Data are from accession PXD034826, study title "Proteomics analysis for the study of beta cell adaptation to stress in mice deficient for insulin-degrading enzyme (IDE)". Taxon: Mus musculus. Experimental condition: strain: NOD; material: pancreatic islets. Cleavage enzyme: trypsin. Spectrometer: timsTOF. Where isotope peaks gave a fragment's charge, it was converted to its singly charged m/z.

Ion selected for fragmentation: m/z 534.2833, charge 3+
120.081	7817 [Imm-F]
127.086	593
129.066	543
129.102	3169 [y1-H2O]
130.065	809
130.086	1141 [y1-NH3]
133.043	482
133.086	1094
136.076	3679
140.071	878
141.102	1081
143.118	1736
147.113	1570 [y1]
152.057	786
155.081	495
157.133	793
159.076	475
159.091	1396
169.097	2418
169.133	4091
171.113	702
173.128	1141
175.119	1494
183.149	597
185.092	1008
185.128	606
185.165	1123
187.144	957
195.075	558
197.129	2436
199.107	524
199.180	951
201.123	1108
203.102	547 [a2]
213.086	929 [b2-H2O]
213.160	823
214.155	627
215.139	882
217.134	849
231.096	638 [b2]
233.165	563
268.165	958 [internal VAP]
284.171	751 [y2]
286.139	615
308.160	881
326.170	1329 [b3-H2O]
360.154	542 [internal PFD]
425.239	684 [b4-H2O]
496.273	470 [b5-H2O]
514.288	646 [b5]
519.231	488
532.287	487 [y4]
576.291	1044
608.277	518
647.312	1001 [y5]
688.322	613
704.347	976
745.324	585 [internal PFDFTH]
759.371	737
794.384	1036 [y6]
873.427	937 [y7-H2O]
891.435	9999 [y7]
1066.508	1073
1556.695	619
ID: ETIVAPVPFDFTHK
ID confidence: almost certain
Elemental formula: C76H113N17O21
Calculated monoisotopic mass: 1599.8297 Da
Matched intensity: 43%
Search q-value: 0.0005
Protein: Elongation factor G, mitochondrial (Gfm1, Q8K0D5)
Residues: 527-540
Organism: Mus musculus
Neutral mass: 1599.828 Da
Residues whose order the peaks leave open: E1-T2, I3-A5, P6-V7, F11-T12